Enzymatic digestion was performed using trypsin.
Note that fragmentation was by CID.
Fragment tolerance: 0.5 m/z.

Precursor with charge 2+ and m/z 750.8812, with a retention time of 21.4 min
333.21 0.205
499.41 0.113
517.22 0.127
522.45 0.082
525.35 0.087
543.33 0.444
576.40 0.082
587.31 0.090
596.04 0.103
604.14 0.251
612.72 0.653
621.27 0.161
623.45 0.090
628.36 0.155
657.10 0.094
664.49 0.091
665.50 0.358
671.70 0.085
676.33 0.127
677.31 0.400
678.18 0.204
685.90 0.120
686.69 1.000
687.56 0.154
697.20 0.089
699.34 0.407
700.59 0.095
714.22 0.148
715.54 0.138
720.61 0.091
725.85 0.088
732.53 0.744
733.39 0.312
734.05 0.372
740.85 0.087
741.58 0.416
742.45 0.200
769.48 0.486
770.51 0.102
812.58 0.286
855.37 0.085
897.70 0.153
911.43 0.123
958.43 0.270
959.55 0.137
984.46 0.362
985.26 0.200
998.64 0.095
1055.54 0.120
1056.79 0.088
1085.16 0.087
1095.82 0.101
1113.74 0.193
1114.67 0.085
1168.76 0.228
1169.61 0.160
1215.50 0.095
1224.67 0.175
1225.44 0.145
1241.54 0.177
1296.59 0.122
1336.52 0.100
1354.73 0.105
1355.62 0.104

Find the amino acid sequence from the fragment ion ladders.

A precursor at m/z 750.8812 with charge 2+ means a neutral mass of 1499.748 Da.

The y series goes from the C-terminus, and its starting value is water plus a proton (19.018):
y2 333.21: +314.19 = a gap that could be K/Q + W
y4 543.33: +210.12 = a gap that could be L/I + P
y6 769.48: +226.15 = a gap that could be E + P, or L/I + L/I
y7 897.70: +128.22 = K/Q
y8 984.46: +86.76 = S
y9 1113.74: +129.28 = E
y10 1241.54: +127.80 = K/Q
What remains between the final y ion and the whole peptide (MH+)? 259.22 = a gap that could be C(+57.02) + V, or K/Q + M

b ions, from the N-terminus, starting at a proton (1.007):
b? 517.22: +516.21 = a gap of unknown composition
b? 604.14: +86.92 = S
b? 732.53: +128.39 = K/Q
b? 958.43: +225.90 = a gap that could be E + P, or L/I + L/I
b? 1055.54: +97.11 = P
b? 1168.76: +113.22 = L/I
b? 1354.73: +185.97 = W
Difference between MH+ less water and the last b ion: 128.01 = K/Q

Partial sequence: {259.22}(K/Q)ES(K/Q){225.90}PLW(K/Q). Mass does not tell L from I, so L stands for either.

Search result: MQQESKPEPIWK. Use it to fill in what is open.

The gap of 259.22 is MQ, calculated 259.099.
The gap of 225.90 is PE, calculated 226.095.
Peptide mass: 1499.744 Da (calculated).

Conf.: near certain, 99%
Marked peaks: 333.21 y(2); 543.33 y(4); 769.48 y(6); 897.70 y(7); 984.46 y(8); 1113.74 y(9); 1241.54 y(10); 517.22 b(4); 604.14 b(5); 732.53 b(6); 958.43 b(8); 1055.54 b(9); 1168.76 b(10); 1354.73 b(11); 525.35 y(4)-H2O; 1224.67 y(10)-NH3; 587.31 b(5)-NH3; 714.22 b(6)-H2O; 1336.52 b(11)-H2O; 741.58 prec-H2O++; 733.39 b(6) M+1; 770.51 y(6) M+1; 959.55 b(8) M+1; 1114.67 y(9) M+1; 1169.61 b(10) M+1; 1355.62 b(11) M+1